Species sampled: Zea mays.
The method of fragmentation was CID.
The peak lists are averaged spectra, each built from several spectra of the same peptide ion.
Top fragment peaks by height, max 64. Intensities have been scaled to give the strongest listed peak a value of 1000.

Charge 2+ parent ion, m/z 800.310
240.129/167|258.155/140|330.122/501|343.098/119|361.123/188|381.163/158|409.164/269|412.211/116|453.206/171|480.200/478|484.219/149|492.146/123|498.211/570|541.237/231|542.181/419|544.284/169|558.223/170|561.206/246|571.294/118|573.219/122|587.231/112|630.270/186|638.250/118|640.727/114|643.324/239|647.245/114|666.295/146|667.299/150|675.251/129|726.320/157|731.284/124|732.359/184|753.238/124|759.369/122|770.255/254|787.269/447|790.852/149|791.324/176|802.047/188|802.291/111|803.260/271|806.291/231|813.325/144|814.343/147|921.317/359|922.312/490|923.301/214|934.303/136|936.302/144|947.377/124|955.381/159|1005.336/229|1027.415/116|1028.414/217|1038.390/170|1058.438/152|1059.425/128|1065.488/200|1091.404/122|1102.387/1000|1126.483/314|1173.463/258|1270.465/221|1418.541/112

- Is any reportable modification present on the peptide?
  Yes, this peptide carries oxidation on M8.

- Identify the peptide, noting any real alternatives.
  EEAPAPAM[Oxidation]GGMGGMDY
Estimated confidence: very high

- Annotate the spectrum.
  240.129 = internal-APA; 330.122 = b3; 409.164 = b4-18; 480.200 = b5-18; 484.219 = internal-PAPAM[Oxidation]; 498.211 = b5; 541.237 = internal-PAPAM[Oxidation]G; 542.181 = y5; 561.206 = internal-PAM[Oxidation]GGM; 666.295 = b7; 787.269 = y8; 791.324 = p-18^2; 813.325 = b8; 934.303 = y9; 1005.336 = y10; 1038.390 = y11-64; 1058.438 = b11; 1059.425 = b11 13C; 1102.387 = y11; 1173.463 = y12; 1270.465 = y13; 1418.541 = b15

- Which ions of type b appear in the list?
  b3, b5, b7, b8, b11 and b15.